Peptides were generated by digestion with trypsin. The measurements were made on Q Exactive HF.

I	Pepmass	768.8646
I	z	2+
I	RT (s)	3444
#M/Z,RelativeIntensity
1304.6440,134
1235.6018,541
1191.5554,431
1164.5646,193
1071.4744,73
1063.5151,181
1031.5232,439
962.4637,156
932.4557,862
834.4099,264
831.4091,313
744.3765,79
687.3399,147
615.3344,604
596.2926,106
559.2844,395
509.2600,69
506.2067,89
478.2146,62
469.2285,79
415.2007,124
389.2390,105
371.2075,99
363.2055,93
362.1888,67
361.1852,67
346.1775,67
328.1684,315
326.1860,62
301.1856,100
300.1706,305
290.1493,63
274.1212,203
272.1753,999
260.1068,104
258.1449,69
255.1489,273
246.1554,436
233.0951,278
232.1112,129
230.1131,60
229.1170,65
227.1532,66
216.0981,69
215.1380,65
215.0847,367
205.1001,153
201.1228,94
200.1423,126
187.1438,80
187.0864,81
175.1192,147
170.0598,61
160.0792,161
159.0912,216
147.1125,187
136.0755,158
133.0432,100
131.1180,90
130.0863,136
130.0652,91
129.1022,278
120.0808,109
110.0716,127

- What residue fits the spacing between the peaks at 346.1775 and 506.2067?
  A residue mass of 160.0306, that of cysteine (C) with carbamidomethylation, matches the observed gap of 160.0292.

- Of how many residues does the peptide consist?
  Number of residues: 13.

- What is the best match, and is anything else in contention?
  - MTLC[+57.0215]VTSEPELEK [very strong, 99%]

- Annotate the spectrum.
  y1 147.1125, y3 389.2390, y5 615.3344, y6 744.3765, y7 831.4091, y8 932.4557, y9 1031.5232, y10 1191.5554, y11 1304.6440, b2 233.0951, b3 346.1775, b4 506.2067, y1-H2O 129.1022, y1-NH3 130.0863, y2-H2O 258.1449, b2-H2O 215.0847, b3-H2O 328.1684, a2 205.1001, a4 478.2146, int EPEL 469.2285, immonium C(cam) 133.0432
Likely interfering peptide: WIATTQFQPTDAR, 2+, precursor 767.89. Ions: y1 175.1192, y2 246.1554, b2 300.1706, y3 361.1852, b3 371.2075, y5 559.2844, y6 687.3399, y7 834.4099, y8 962.4637, y9 1063.5151, y10 1164.5646, y11 1235.6018